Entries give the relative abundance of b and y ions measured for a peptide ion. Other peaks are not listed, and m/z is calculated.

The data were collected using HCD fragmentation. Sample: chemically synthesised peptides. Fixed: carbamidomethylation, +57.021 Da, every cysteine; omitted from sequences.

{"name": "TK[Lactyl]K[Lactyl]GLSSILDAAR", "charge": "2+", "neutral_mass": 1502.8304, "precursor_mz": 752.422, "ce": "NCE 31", "productMz": [175.119, 302.171, 317.193, 423.732, 432.220, 473.272, 502.287, 545.304, 559.309, 601.841, 658.388, 665.367, 672.393, 701.899, 745.420, 759.425, 832.452, 846.457, 945.536, 959.541, 1002.558, 1187.652, 1202.674, 1329.726, 1402.790], "abundance": [11, 63, 29, 1, 14, 1, 34, 14, 10, 6, 10, 1, 3, 5, 23, 3, 48, 1, 16, 1, 99, 1, 100, 1, 1], "assignment": ["y1+", "b2+", "y3+", "b7++", "y4+", "y9++", "b3+", "y5+", "b4+", "y11++", "y6+", "b12++", "b5+", "y12++", "y7+", "b6+", "y8+", "b7+", "y9+", "b8+", "y10+", "b10+", "y11+", "b12+", "y12+"]}

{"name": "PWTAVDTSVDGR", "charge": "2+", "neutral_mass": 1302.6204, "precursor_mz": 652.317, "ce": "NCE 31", "productMz": [175.119, 232.140, 284.139, 347.167, 385.187, 446.236, 456.224, 460.228, 533.268, 555.293, 670.320, 749.342, 848.411, 858.399, 919.448, 1020.496, 1206.575], "abundance": [100, 46, 80, 4, 24, 8, 17, 14, 9, 10, 1, 37, 50, 5, 15, 65, 31], "assignment": ["y1+", "y2+", "b2+", "y3+", "b3+", "y4+", "b4+", "y9++", "y5+", "b5+", "b6+", "y7+", "y8+", "b8+", "y9+", "y10+", "y11+"]}

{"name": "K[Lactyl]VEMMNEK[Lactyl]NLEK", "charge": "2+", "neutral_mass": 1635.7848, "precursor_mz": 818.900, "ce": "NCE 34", "productMz": [147.113, 276.155, 300.192, 429.234, 503.282, 560.275, 703.398, 832.441, 946.484, 1077.525, 1208.565, 1337.608], "abundance": [56, 18, 75, 73, 32, 17, 17, 22, 34, 40, 40, 100], "assignment": ["y1+", "y2+", "b2+", "b3+", "y4+", "b4+", "y5+", "y6+", "y7+", "y8+", "y9+", "y10+"]}

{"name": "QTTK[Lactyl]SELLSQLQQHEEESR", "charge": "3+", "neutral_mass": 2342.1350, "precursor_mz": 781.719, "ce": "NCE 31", "productMz": [175.119, 230.114, 262.151, 331.161, 391.194, 393.672, 487.264, 520.236, 521.731, 531.277, 578.273, 618.309, 642.302, 649.279, 651.351, 685.818, 742.360, 747.352, 786.338, 798.902, 860.436, 863.424, 906.940, 912.460, 914.396, 973.520, 1006.998, 1042.455, 1057.522, 1060.552, 1108.046, 1155.539, 1188.611, 1283.597, 1301.695, 1370.630, 1483.714, 1596.798, 1812.872], "abundance": [34, 31, 56, 25, 16, 9, 7, 22, 12, 15, 19, 2, 22, 28, 1, 72, 44, 3, 43, 53, 5, 27, 100, 1, 47, 2, 21, 43, 34, 1, 3, 49, 1, 3, 1, 21, 9, 1, 1], "assignment": ["y1+", "b2+", "y2+", "b3+", "y3+", "y6++", "b8++", "y4+", "y8++", "b4+", "y9++", "b5+", "y10++", "y5+", "b11++", "y11++", "y12++", "b6+", "y6+", "y13++", "b7+", "y14++", "y15++", "b15++", "y7+", "b8+", "y16++", "y8+", "y17++", "b9+", "y18++", "y9+", "b10+", "y10+", "b11+", "y11+", "y12+", "y13+", "y15+"]}

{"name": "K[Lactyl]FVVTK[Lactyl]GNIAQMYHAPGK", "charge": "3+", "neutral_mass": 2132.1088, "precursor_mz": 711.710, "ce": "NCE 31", "productMz": [147.113, 204.134, 301.187, 348.192, 372.224, 447.260, 466.226, 509.283, 546.329, 615.308, 672.346, 743.877, 794.401, 843.935, 847.492, 881.453, 893.469, 931.445, 1002.483, 1018.557, 1115.567, 1286.631, 1486.747, 1587.795, 1686.863], "abundance": [32, 22, 67, 81, 100, 45, 12, 14, 8, 8, 11, 10, 10, 17, 14, 2, 31, 28, 61, 10, 5, 23, 4, 2, 3], "assignment": ["y1+", "y2+", "y3+", "b2+", "y4+", "b3+", "y8++", "y5+", "b4+", "y11++", "y6+", "y13++", "y14++", "y15++", "b6+", "b14++", "y16++", "y8+", "y9+", "b8+", "y10+", "y12+", "y13+", "y14+", "y15+"]}

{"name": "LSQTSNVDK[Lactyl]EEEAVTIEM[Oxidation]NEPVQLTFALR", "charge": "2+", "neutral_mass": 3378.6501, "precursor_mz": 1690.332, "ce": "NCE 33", "productMz": [175.119, 506.309, 607.356, 631.305, 720.440, 730.373, 848.499, 1044.620, 1287.706, 1563.784], "abundance": [22, 24, 35, 16, 33, 24, 28, 100, 20, 45], "assignment": ["y1+", "y4+", "y5+", "b6+", "y6+", "b7+", "y7+", "y9+", "y11+", "y13+"]}

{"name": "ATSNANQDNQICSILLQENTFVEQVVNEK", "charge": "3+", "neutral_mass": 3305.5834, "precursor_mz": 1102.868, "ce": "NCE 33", "productMz": [147.113, 276.155, 374.167, 390.198, 489.267, 845.436, 944.505, 1044.434, 1091.573, 1306.664], "abundance": [94, 40, 53, 96, 100, 89, 63, 85, 57, 61], "assignment": ["y1+", "y2+", "b4+", "y3+", "y4+", "y7+", "y8+", "b10+", "y9+", "y11+"]}

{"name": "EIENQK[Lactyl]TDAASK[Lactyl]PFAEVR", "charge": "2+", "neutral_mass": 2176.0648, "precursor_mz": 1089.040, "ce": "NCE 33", "productMz": [175.119, 243.134, 274.187, 372.177, 403.230, 474.267, 486.219, 614.278, 621.336, 718.388, 814.394, 918.504, 1005.536, 1076.573, 1101.506, 1147.611, 1172.543, 1262.638, 1363.685, 1563.801, 1691.860, 1805.903], "abundance": [16, 6, 18, 4, 10, 9, 4, 7, 4, 100, 4, 18, 39, 34, 2, 32, 1, 34, 60, 25, 3, 3], "assignment": ["y1+", "b2+", "y2+", "b3+", "y3+", "y4+", "b4+", "b5+", "y5+", "y6+", "b6+", "y7+", "y8+", "y9+", "b9+", "y10+", "b10+", "y11+", "y12+", "y13+", "y14+", "y15+"]}

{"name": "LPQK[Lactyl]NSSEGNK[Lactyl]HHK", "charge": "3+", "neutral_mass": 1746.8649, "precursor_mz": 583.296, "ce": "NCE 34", "productMz": [147.113, 211.144, 284.172, 311.177, 327.184, 339.203, 368.198, 370.701, 396.709, 421.231, 461.230, 504.746, 507.249, 539.319, 548.263, 605.284, 621.347, 653.362, 664.328, 705.342, 735.390, 740.394, 769.371, 792.411, 801.387, 817.898, 827.426, 921.454, 1008.486, 1095.518, 1209.561, 1409.677], "abundance": [35, 21, 62, 6, 6, 10, 12, 9, 44, 47, 17, 12, 20, 17, 27, 44, 31, 20, 8, 80, 23, 13, 31, 93, 7, 100, 8, 39, 24, 23, 31, 11], "assignment": ["y1+", "b2+", "y2+", "y4++", "b5++", "b3+", "y5++", "b6++", "y6++", "y3+", "y7++", "y8++", "b9++", "b4+", "y9++", "y10++", "y4+", "b5+", "b11++", "y11++", "y5+", "b6+", "y12++", "y6+", "b13++", "y13++", "b7+", "y7+", "y8+", "y9+", "y10+", "y11+"]}

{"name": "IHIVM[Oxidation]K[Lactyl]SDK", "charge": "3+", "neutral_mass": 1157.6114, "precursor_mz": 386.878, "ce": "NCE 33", "productMz": [147.113, 251.150, 262.140, 349.172, 364.234, 549.288], "abundance": [46, 100, 16, 33, 58, 24], "assignment": ["y1+", "b2+", "y2+", "y3+", "b3+", "y4+"]}

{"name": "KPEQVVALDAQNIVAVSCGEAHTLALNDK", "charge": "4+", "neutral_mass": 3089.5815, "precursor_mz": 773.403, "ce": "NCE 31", "productMz": [147.113, 226.155, 262.140, 355.198, 371.196, 376.183, 489.267, 490.774, 526.293, 560.304, 562.282, 582.325, 590.322, 647.344, 664.817, 681.393, 704.357, 708.333, 752.430, 753.420, 757.867, 774.436, 780.393, 788.938, 793.386, 838.473, 842.920, 865.514, 899.462, 911.495, 955.819, 956.483, 980.541, 982.532, 1051.578, 1168.596, 1179.637, 1415.658], "abundance": [7, 1, 2, 1, 1, 4, 4, 3, 1, 2, 2, 1, 1, 3, 1, 3, 1, 2, 5, 2, 6, 100, 1, 1, 7, 1, 8, 4, 1, 2, 2, 1, 3, 1, 1, 2, 3, 3], "assignment": ["y1+", "b2+", "y2+", "b3+", "y10+++", "y3+", "y4+", "b9++", "b10++", "y5+", "y16+++", "b5+", "b11++", "b12++", "y12++", "b6+", "y20+++", "y13++", "b7+", "b14++", "y14++", "y7+", "y22+++", "b15++", "y15++", "b16++", "y16++", "b8+", "y17++", "y8+", "y27+++", "y18++", "b9+", "y9+", "b10+", "y11+", "b11+", "y13+"]}